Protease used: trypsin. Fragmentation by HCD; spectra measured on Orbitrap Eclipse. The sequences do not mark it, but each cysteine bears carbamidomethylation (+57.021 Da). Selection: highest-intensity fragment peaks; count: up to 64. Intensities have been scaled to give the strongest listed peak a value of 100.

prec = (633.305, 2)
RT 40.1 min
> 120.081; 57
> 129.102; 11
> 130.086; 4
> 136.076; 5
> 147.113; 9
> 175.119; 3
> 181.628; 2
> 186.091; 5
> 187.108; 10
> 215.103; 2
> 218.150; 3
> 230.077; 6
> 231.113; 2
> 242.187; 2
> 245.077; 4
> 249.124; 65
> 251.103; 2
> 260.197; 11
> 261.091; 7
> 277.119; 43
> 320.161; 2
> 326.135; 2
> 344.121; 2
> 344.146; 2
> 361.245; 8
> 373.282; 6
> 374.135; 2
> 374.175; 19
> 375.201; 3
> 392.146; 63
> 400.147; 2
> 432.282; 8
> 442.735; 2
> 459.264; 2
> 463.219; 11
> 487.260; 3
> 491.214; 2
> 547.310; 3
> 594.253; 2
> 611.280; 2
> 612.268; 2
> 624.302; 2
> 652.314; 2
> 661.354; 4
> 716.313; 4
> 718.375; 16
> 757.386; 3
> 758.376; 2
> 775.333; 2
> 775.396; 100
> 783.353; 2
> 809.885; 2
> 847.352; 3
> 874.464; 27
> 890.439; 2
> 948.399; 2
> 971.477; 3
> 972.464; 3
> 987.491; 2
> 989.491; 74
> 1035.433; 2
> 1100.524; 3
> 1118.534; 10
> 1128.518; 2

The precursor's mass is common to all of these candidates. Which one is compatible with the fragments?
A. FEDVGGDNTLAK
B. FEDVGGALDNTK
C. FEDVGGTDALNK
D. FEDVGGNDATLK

Option D.

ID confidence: 99%
Peak assignments: 120.081 -> imm(F); 129.102 -> y1-H2O; 130.086 -> y1-NH3; 147.113 -> y1; 187.108 -> internal DV-CO; 215.103 -> internal DV; 242.187 -> y2-H2O; 245.077 -> internal ED; 249.124 -> a2; 260.197 -> y2; 277.119 -> b2; 326.135 -> internal EDV-H2O; 344.121 -> internal GGND; 344.146 -> internal EDV; 361.245 -> y3; 374.135 -> b3-H2O; 392.146 -> b3; 432.282 -> y4; 463.219 -> a4; 491.214 -> b4; 547.310 -> y5; 624.302 -> p-H2O++; 661.354 -> y6; 718.375 -> y7; 757.386 -> y8-H2O; 758.376 -> y8-NH3; 775.396 -> y8; 874.464 -> y9; 971.477 -> y10-H2O; 972.464 -> y10-NH3; 989.491 -> y10; 1100.524 -> y11-H2O; 1118.534 -> y11
Looks chimeric with: DNSTMGYMM[Oxidation]AK (2+), giving 218.150 -> y2; 230.077 -> b2; 716.313 -> y6; 847.352 -> y7; 948.399 -> y8; 1035.433 -> y9